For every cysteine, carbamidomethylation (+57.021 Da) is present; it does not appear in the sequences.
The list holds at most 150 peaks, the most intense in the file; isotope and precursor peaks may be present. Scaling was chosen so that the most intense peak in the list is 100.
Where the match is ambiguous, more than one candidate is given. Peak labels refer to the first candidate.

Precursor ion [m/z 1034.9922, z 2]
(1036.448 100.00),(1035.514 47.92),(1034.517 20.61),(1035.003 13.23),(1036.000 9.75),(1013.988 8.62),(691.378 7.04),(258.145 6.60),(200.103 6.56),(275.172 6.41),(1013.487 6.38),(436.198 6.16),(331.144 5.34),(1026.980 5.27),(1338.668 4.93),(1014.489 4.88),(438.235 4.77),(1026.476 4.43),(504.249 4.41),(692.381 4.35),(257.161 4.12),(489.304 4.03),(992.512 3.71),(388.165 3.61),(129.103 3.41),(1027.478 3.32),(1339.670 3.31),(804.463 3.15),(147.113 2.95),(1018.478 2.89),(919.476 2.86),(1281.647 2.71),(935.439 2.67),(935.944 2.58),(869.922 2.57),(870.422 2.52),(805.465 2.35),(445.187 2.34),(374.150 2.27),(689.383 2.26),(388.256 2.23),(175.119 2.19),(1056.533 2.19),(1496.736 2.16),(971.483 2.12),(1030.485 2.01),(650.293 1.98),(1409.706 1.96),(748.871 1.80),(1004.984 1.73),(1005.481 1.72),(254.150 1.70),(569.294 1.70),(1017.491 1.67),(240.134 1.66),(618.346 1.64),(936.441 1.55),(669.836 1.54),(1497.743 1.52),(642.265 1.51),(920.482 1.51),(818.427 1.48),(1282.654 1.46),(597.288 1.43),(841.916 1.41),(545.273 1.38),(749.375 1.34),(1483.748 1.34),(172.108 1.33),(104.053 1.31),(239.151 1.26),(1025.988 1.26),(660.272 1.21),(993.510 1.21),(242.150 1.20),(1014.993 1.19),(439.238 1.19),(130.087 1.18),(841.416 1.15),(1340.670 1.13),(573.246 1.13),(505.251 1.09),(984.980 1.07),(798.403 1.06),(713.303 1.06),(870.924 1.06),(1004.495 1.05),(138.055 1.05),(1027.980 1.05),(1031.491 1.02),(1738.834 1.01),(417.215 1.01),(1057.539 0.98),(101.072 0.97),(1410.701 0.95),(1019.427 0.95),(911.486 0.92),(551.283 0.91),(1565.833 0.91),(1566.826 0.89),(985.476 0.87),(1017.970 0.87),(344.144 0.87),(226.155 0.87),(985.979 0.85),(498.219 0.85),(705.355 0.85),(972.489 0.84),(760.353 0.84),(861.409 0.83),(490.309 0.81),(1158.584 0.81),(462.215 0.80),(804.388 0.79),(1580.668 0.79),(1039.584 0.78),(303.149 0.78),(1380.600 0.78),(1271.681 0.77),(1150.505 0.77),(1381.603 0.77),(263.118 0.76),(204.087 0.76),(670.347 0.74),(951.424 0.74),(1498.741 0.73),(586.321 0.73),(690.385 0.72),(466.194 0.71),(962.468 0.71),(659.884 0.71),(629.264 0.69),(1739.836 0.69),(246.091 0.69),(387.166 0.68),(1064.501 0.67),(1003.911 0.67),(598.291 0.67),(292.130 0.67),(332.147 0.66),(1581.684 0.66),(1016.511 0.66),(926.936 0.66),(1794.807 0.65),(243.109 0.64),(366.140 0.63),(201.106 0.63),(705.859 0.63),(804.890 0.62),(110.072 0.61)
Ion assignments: [(101.072, "Imm-Q"), (104.053, "Imm-M"), (110.072, "Imm-H"), (129.103, "y(1)-H2O+"), (130.087, "y(1)-NH3+"), (147.113, "y(1)+"), (172.108, "a(2)+"), (200.103, "b(2)+"), (201.106, "b(2)+ isotope"), (242.150, "internal IQ"), (243.109, "internal GGQ"), (246.091, "internal MGG"), (257.161, "y(2)-H2O+"), (258.145, "y(2)-NH3+"), (275.172, "y(2)+"), (303.149, "a(3)+"), (331.144, "b(3)+"), (332.147, "b(3)+ isotope"), (374.150, "internal MGGQ"), (388.165, "b(4)+"), (388.256, "y(3)+"), (445.187, "b(5)+"), (489.304, "y(4)+"), (490.309, "y(4)+ isotope"), (573.246, "b(6)+"), (618.346, "y(5)+"), (642.265, "b(7)-H2O+"), (660.272, "b(7)+"), (669.836, "y(12)++"), (689.383, "y(6)+"), (690.385, "y(6)+ isotope"), (705.355, "y(13)++"), (705.859, "y(13)++ isotope"), (713.303, "b(8)-H2O+"), (748.871, "y(14)++"), (749.375, "y(14)++ isotope"), (804.388, "y(15)-NH3++"), (804.890, "y(15)-NH3++ isotope"), (818.427, "y(7)+"), (841.416, "y(16)++"), (841.916, "y(16)++ isotope"), (861.409, "y(17)-NH3++"), (869.922, "y(17)++"), (870.422, "y(17)++ isotope"), (870.924, "y(17)++ 2nd isotope"), (919.476, "y(8)+"), (920.482, "y(8)+ isotope"), (926.936, "y(18)-NH3++"), (935.439, "y(18)++"), (935.944, "y(18)++ isotope"), (936.441, "y(18)++ 2nd isotope"), (984.980, "y(19)++"), (985.476, "y(19)++ isotope"), (985.979, "y(19)++ 2nd isotope"), (1025.988, "p-H2O++"), (1026.476, "p-NH3++"), (1026.980, "p-NH3++ isotope"), (1027.478, "p-NH3++ 2nd isotope"), (1027.980, "p-NH3++ 3rd isotope"), (1056.533, "y(9)+"), (1057.539, "y(9)+ isotope"), (1150.505, "b(12)+"), (1281.647, "y(11)+"), (1282.654, "y(11)+ isotope"), (1338.668, "y(12)+"), (1339.670, "y(12)+ isotope"), (1340.670, "y(12)+ 2nd isotope"), (1380.600, "b(14)+"), (1381.603, "b(14)+ isotope"), (1409.706, "y(13)+"), (1410.701, "y(13)+ isotope"), (1496.736, "y(14)+"), (1497.743, "y(14)+ isotope"), (1498.741, "y(14)+ 2nd isotope"), (1580.668, "b(16)+"), (1581.684, "b(16)+ isotope"), (1738.834, "y(17)+"), (1739.836, "y(17)+ isotope"), (1794.807, "b(18)+")]
Rank 1: [Carbamyl]-GVMGGQSAGPQHTEAETIQK
Conf.: near certain
Next best: none
Modifications: carbamylation on the N-terminus
Elemental formula: C84H137N27O32S
Theoretical neutral mass: 2067.9644 Da
Bonds covered: 18 of 19
From protein: General vesicular transport factor p115 (USO1, O60763)
Location: 6-25
Precursor neutral mass: 2067.970 Da

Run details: Source organism: Homo sapiens. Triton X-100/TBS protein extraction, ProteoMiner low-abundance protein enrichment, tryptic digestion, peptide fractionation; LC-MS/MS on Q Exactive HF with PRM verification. Sample details: material: bladder tissue; method: LC-MS/MS, Q Exactive HF. The protease here was trypsin. The method of fragmentation was HCD.